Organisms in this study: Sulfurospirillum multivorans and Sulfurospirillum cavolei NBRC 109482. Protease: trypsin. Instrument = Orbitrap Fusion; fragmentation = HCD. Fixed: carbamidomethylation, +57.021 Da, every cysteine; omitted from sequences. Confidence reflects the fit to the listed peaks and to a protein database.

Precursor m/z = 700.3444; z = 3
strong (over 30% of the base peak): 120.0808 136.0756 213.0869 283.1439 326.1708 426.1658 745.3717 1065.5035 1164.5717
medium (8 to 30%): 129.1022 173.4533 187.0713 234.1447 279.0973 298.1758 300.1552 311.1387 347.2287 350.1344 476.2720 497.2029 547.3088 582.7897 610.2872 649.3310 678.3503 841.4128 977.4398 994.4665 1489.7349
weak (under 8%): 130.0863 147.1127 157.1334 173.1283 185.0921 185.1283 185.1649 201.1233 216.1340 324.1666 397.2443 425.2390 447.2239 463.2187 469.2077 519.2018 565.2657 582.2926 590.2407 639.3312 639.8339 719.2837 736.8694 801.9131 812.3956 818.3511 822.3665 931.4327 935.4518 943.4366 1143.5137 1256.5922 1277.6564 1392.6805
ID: FYDALPDIVAH[Oxidation]YMAEISK
Match probability: 65%
Other contenders: FYDALPDIVAHYM[Oxidation]AEISK [30%]
The site of the modification is ambiguous.
Organism: Sulfurospirillum multivorans
Assigned peaks (top candidate): 120.0808 -> imm. F, 129.1022 -> y1-H2O, 130.0863 -> y1-NH3, 136.0756 -> imm. Y, 147.1127 -> y1, 157.1334 -> int(AL-CO), 173.1283 -> int(IS-CO), 185.0921 -> int(PD-CO), 185.1283 -> int(AL), 187.0713 -> int(DA), 201.1233 -> int(IS), 213.0869 -> int(PD), 216.1340 -> y2-H2O, 234.1447 -> y2, 279.0973 -> int(YD), 283.1439 -> a2, 300.1552 -> int(DAL), 311.1387 -> b2, 324.1666 -> int(VAH[Oxidation]), 326.1708 -> int(LPD), 347.2287 -> y3, 350.1344 -> int(YDA), 425.2390 -> int(PDIV), 426.1658 -> b3, 463.2187 -> int(YDAL), 469.2077 -> a4, 476.2720 -> y4, 497.2029 -> b4, 519.2018 -> int(AH[Oxidation]YM), 547.3088 -> y5, 582.2926 -> a5, 582.7897 -> y10²⁺, 610.2872 -> b5, 639.3312 -> y11²⁺, 639.8339 -> y11²⁺+i, 649.3310 -> int(PDIVAH[Oxidation]), 678.3503 -> y6, 745.3717 -> y13²⁺, 801.9131 -> y14²⁺, 822.3665 -> b7, 841.4128 -> y7, 935.4518 -> b8, 977.4398 -> y8-NH3, 994.4665 -> y8, 1065.5035 -> y9, 1164.5717 -> y10, 1277.6564 -> y11, 1392.6805 -> y12, 1489.7349 -> y13